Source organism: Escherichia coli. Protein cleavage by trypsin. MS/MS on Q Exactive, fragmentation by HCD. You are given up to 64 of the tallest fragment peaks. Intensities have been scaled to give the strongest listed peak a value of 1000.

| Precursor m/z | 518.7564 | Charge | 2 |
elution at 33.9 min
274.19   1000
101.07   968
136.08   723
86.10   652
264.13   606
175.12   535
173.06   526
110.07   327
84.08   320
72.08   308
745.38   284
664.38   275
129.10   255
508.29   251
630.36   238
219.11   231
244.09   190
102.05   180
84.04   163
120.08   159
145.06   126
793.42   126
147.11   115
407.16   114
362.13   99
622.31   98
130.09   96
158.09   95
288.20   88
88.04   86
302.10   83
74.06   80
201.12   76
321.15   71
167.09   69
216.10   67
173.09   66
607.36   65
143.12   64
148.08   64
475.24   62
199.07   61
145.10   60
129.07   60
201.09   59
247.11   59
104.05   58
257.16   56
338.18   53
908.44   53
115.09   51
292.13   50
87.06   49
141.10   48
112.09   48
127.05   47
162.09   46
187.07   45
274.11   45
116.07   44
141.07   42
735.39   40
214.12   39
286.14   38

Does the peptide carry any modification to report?
Reportable modification: yes; carbamidomethylation on the N-terminus.

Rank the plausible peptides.
[+57.0215]-AYDLGADVR 85%

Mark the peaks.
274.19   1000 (y2)
101.07   968 (a1)
136.08   723 (imm(Y))
86.10   652 (imm(L/I))
264.13   606 (a2)
175.12   535 (y1)
173.06   526 (unassigned)
110.07   327 (unassigned)
84.08   320 (unassigned)
72.08   308 (imm(V))
745.38   284 (y7)
664.38   275 (unassigned)
129.10   255 (unassigned)
508.29   251 (unassigned)
630.36   238 (y6)
219.11   231 (unassigned)
244.09   190 (int(GAD))
102.05   180 (unassigned)
84.04   163 (unassigned)
120.08   159 (unassigned)
145.06   126 (unassigned)
793.42   126 (unassigned)
147.11   115 (unassigned)
407.16   114 (b3)
362.13   99 (unassigned)
622.31   98 (unassigned)
130.09   96 (unassigned)
158.09   95 (y1-NH3)
288.20   88 (unassigned)
88.04   86 (imm(D))
302.10   83 (unassigned)
74.06   80 (unassigned)
201.12   76 (unassigned)
321.15   71 (unassigned)
167.09   69 (unassigned)
216.10   67 (unassigned)
173.09   66 (unassigned)
607.36   65 (unassigned)
143.12   64 (unassigned)
148.08   64 (unassigned)
475.24   62 (unassigned)
199.07   61 (unassigned)
145.10   60 (unassigned)
129.07   60 (b1)
201.09   59 (unassigned)
247.11   59 (unassigned)
104.05   58 (unassigned)
257.16   56 (y2-NH3)
338.18   53 (unassigned)
908.44   53 (y8)
115.09   51 (unassigned)
292.13   50 (b2)
87.06   49 (unassigned)
141.10   48 (unassigned)
112.09   48 (imm(R-NH3))
127.05   47 (unassigned)
162.09   46 (unassigned)
187.07   45 (int(AD))
274.11   45 (unassigned)
116.07   44 (unassigned)
141.07   42 (unassigned)
735.39   40 (unassigned)
214.12   39 (unassigned)
286.14   38 (int(DLG))

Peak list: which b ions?
b1, b2 and b3.

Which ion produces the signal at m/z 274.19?
You are looking at y2 at m/z 274.19, which corresponds to the last 2 residues (VR), charge 1+.

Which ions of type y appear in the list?
y1, y2, y6, y7 and y8.

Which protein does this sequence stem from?
DNA-directed RNA polymerase subunit beta (rpoB, P0A8V4), residues 1148 to 1156.